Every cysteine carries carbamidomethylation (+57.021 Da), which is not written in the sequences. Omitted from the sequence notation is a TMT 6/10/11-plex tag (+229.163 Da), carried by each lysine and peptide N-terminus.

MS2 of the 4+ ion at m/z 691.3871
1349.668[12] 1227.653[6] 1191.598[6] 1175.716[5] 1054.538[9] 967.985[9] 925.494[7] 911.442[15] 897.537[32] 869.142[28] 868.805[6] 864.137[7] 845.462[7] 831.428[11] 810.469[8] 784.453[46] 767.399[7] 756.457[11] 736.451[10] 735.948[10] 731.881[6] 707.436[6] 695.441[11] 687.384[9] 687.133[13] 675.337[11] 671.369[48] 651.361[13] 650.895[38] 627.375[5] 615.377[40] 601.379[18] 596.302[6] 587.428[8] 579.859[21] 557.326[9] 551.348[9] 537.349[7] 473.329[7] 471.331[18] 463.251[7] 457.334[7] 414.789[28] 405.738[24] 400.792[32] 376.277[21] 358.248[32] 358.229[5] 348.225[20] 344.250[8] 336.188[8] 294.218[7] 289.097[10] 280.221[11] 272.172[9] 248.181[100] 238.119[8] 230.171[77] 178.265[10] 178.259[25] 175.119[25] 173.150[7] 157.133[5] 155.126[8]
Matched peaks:
| m/z | ion |
|---|---|
| 175.119 | y1 +R |
| 695.441 | y3 +KY |
| 348.225 | y3²⁺ |
| 810.469 | y4 +D |
| 405.738 | y4²⁺ |
| 925.494 | y5 +D |
| 463.251 | y5²⁺ |
| 1054.538 | y6 +E |
| 1191.598 | y7 +H |
| 596.302 | y7²⁺ |
| 1349.668 | y9 +GT |
| 675.337 | y9²⁺ |
| 731.881 | y10²⁺ +I |
| 767.399 | y11²⁺ +A |
| 831.428 | y13²⁺ +GA |
| 911.442 | y14²⁺ +C |
| 967.985 | y15²⁺ +L |
| 587.428 | b1 +K |
| 294.218 | b1²⁺ |
| 358.248 | b2²⁺ +Q |
| 414.789 | b3²⁺ +L |
| 471.331 | b4²⁺ +L |
| 551.348 | b5²⁺ +C |
| 579.859 | b6²⁺ +G |
| 615.377 | b7²⁺ +A |
| 650.895 | b8²⁺ +A |
| 707.436 | b9²⁺ +I |
| 735.948 | b10²⁺ +G |
| 687.133 | precursor-NH3⁴⁺ |
| 289.097 | internal CGA |
| 230.171 | whole tag |
| 687.384 | precursor-NH3⁴⁺+i |
| 736.451 | b10²⁺+i |
Ranked matches:
1) KQLLCGAAIGTHEDDKYR - confident
Modified residues: only the fixed ones; Mass error: +1.4 ppm; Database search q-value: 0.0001; Neutral mass: 2761.519 Da; Residues whose order the peaks leave open: K16-Y17

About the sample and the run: The sample originates from Cricetulus griseus. Experimental condition: tmt channels: CHO-K1-IgG cells, CHL-YN-IgG cells, lung tissue (triplicates); fraction: 24. Protein digestion was performed with trypsin. Acquired on Orbitrap Fusion Lumos with HCD.